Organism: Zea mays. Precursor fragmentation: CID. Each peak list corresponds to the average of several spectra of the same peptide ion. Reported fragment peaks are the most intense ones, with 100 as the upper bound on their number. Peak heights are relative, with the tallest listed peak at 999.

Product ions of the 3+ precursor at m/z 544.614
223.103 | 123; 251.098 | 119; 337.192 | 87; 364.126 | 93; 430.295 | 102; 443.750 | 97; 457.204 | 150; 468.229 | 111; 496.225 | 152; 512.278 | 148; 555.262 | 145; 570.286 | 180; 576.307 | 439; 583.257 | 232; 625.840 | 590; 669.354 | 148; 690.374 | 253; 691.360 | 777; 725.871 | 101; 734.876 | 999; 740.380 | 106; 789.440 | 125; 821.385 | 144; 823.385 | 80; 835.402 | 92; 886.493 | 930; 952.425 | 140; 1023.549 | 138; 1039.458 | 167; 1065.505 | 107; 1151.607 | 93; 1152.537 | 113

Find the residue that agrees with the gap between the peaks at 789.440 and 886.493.
Observed difference: 97.053. Matching residue: proline (P). Residue mass: 97.053.

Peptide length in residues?
It has 15 residues.

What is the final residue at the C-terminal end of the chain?
K, that is, lysine.

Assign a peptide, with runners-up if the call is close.
YSMVGAHPVMEIVAK
Assignment confidence: 99%

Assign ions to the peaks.
223.103 -> a2 | 251.098 -> b2 | 364.126 -> b3-H2O | 430.295 -> y4 | 443.750 -> y8(2+) | 457.204 -> internal-PVME | 512.278 -> y9(2+) | 570.286 -> internal-PVMEI | 576.307 -> y11(2+) | 625.840 -> y12(2+) | 669.354 -> internal-PVMEIV | 690.374 -> y6 | 691.360 -> y13(2+) | 725.871 -> y14-H2O(2+) | 734.876 -> y14(2+) | 789.440 -> y7 | 886.493 -> y8 | 1023.549 -> y9 | 1151.607 -> y11

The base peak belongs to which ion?
For m/z 734.876, the assignment is y14(2+): the last 14 residues (SMVGAHPVMEIVAK), charge 2+.